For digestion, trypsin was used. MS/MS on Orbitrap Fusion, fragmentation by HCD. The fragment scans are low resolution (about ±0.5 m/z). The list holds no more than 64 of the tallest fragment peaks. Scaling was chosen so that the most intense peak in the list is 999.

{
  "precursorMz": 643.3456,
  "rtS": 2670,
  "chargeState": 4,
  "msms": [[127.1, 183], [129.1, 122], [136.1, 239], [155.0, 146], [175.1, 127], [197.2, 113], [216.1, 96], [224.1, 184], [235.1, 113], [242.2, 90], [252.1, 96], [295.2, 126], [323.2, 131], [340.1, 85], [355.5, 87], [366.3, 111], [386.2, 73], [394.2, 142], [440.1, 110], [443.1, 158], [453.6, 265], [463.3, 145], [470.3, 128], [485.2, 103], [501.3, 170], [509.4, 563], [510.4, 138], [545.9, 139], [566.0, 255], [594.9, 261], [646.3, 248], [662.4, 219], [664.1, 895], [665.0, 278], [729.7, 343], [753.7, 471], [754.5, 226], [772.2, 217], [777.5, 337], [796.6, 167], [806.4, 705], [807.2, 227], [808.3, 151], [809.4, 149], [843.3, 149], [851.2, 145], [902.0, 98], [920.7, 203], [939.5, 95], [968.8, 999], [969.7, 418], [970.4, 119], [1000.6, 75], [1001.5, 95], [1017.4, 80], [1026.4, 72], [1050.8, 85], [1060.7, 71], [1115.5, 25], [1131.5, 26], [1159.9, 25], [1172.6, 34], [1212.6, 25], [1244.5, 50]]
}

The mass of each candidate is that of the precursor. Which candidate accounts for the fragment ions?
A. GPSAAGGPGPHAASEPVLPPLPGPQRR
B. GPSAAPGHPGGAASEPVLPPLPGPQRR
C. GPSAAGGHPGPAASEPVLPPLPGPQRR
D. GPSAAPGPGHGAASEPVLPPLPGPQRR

GPSAAGGHPGPAASEPVLPPLPGPQRR, choice C.

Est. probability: 0.99
Annotated peaks:
a2: 127.1
b2: 155.0
y1: 175.1
b3-H2O: 224.1
b3: 242.2
b4-H2O: 295.2
b5-H2O: 366.3
b10-H2O^2: 386.2
y9^2: 509.4
y10^2: 566.0
y17^3: 594.9
y19^3: 646.3
b16-H2O^2: 662.4
y12^2: 664.1
y22^3: 729.7
y23^3: 753.7
y14^2: 772.2
b18^2: 777.5
y25^3: 806.4
y16^2: 843.3
b12-H2O: 939.5
y19^2: 968.8
y9-NH3: 1000.6
y9: 1017.4
b14: 1115.5
y11-NH3: 1212.6
b15: 1244.5